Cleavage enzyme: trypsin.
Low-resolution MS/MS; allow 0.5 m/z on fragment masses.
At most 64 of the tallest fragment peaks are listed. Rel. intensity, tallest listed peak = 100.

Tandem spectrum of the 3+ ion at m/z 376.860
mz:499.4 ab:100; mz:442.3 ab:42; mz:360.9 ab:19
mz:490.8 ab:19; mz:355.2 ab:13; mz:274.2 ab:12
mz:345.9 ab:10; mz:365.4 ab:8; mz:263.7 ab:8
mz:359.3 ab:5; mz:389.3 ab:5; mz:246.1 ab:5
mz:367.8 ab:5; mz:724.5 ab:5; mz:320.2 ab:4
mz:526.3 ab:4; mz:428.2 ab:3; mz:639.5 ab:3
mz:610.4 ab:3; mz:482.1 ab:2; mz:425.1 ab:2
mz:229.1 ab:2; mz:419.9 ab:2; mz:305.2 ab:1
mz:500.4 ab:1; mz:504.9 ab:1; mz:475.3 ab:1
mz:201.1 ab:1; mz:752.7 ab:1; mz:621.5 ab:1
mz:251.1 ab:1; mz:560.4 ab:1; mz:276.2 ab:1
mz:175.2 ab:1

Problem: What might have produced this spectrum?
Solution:
1) MNMLLHDVR, 0.99

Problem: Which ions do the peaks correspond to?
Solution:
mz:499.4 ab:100 y(8)^2; mz:442.3 ab:42 y(7)^2; mz:360.9 ab:19 ?
mz:490.8 ab:19 ?; mz:355.2 ab:13 ?; mz:274.2 ab:12 y(2)
mz:345.9 ab:10 ?; mz:365.4 ab:8 ?; mz:263.7 ab:8 y(4)^2
mz:359.3 ab:5 ?; mz:389.3 ab:5 y(3); mz:246.1 ab:5 b(2)
mz:367.8 ab:5 y(6)-H2O^2; mz:724.5 ab:5 ?; mz:320.2 ab:4 y(5)^2
mz:526.3 ab:4 y(4); mz:428.2 ab:3 b(7)^2; mz:639.5 ab:3 y(5)
mz:610.4 ab:3 ?; mz:482.1 ab:2 ?; mz:425.1 ab:2 ?
mz:229.1 ab:2 ?; mz:419.9 ab:2 ?; mz:305.2 ab:1 ?
mz:500.4 ab:1 ?; mz:504.9 ab:1 ?; mz:475.3 ab:1 ?
mz:201.1 ab:1 ?; mz:752.7 ab:1 ?; mz:621.5 ab:1 ?
mz:251.1 ab:1 ?; mz:560.4 ab:1 ?; mz:276.2 ab:1 ?
mz:175.2 ab:1 ?

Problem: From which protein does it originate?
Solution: site-specific DNA-methyltransferase (adenine-specific) (hsdM, A0A0H3K971), residues 326 to 334.

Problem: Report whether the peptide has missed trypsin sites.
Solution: There are none.

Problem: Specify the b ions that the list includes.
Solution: b2 and b7.

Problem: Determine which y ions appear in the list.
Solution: y2, y3, y4, y5, y7 and y8.